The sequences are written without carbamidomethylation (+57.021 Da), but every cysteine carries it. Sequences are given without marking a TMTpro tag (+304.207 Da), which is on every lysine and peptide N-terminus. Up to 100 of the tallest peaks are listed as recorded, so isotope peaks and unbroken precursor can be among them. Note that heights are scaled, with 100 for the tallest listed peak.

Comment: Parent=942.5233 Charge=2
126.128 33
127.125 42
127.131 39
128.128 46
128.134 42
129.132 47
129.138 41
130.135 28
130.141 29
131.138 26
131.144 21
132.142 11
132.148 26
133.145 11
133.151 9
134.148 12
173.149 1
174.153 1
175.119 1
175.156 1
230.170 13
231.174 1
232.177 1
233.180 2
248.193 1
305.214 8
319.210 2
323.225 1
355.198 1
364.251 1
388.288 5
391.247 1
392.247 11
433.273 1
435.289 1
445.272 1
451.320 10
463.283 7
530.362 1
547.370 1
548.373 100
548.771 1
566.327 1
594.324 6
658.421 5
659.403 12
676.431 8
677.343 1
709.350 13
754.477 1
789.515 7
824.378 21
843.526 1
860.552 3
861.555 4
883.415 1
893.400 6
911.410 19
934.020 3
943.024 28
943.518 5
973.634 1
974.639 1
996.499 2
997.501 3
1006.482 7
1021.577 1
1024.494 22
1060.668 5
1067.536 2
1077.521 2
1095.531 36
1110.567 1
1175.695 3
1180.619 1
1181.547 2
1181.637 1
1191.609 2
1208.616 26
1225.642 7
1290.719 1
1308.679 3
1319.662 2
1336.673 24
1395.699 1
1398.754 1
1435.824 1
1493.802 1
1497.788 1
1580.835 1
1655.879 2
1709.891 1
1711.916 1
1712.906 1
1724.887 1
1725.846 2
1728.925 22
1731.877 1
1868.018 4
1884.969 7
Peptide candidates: {"SAMDDSLALQPK": "99%"}
Modifications: only the fixed ones | Formula: C69[13C]14H140N16[15N]4O26S | Monoisotopic mass: 1883.0319 Da | Mass error: +0.1 ppm | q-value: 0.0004 | Protein: Microtubule-associated protein (MAP4, A0A9F5IVT9) | Position in protein: 955-966 | Neutral mass: 1883.032 Da | Stretches of unproven order: none
Labelled peaks:
y1 451.320
y2 548.373
y3 676.431
y4 789.515
y5 860.552
y6 973.634
y7 1060.668
y8 1175.695
y9 1290.719
b1 392.247
b2 463.283
b3 594.324
b4 709.350
b5 824.378
b6 911.410
b7 1024.494
b8 1095.531
b9 1208.616
b10 1336.673
y2-18 530.362
y3-18 658.421
y3-17 659.403
y5-17 843.526
b2-18 445.272
b6-18 893.400
b7-18 1006.482
b8-18 1077.521
a1 364.251
a2 435.289
a3 566.327
a6 883.415
a7 996.499
a8 1067.536
a9 1180.619
a10 1308.679
tag ion 305.214
reporter 126.128
reporter 127.125
reporter 127.131
reporter 128.128
reporter 128.134
reporter 129.132
reporter 129.138
reporter 130.135
reporter 130.141
reporter 131.138
reporter 131.144
reporter 132.142
reporter 132.148
reporter 133.145
reporter 133.151
reporter 134.148

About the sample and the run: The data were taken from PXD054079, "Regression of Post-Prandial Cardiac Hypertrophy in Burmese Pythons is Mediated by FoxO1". The origin of the sample is Python bivittatus. Sample conditions: material: heart ventricle tissue; mixed: pooled feeding timepoints (TMT multiplex). The peptides come from proteins digested with trypsin. Instrument: Q Exactive HF-X. Fragments with a clear isotope pattern were recalculated as singly charged ions.